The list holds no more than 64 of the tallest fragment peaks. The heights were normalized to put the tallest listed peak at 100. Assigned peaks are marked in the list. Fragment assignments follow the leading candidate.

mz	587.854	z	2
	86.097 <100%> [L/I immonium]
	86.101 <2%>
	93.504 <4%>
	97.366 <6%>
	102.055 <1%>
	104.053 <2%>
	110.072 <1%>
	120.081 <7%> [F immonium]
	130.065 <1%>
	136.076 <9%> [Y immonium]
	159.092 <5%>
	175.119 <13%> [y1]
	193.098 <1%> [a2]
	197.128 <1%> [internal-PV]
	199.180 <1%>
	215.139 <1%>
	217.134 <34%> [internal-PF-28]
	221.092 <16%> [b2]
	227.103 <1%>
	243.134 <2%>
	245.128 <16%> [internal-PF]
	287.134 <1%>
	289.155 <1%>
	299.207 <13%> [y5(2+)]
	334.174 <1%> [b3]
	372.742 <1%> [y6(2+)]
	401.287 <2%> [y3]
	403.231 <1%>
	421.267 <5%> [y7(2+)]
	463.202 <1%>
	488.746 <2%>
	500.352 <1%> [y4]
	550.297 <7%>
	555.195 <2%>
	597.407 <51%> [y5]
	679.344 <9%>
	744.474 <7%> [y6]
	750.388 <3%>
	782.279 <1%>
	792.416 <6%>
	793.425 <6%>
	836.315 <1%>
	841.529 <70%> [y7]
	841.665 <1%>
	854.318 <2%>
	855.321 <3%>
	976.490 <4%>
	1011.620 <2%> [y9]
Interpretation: YGIPFPVLLR
Conf.: near certain, 99%
Modified residues: none; Intensity explained: 82%; From protein: NCS1 nucleoside transporter family (Pden_1111, A1B125); Species: Paracoccus denitrificans
Likely interfering peptide: YGDM[Oxidation]APMAIIEFVER (3+), giving y3 403.23, y4 550.30, y5 679.34, b7 782.28

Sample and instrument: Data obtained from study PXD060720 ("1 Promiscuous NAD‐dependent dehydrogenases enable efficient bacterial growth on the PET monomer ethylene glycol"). The origin of the sample is Paracoccus denitrificans SD1. Protein digestion was performed with trypsin. Instrument and fragmentation method: Orbitrap Exploris 480, HCD.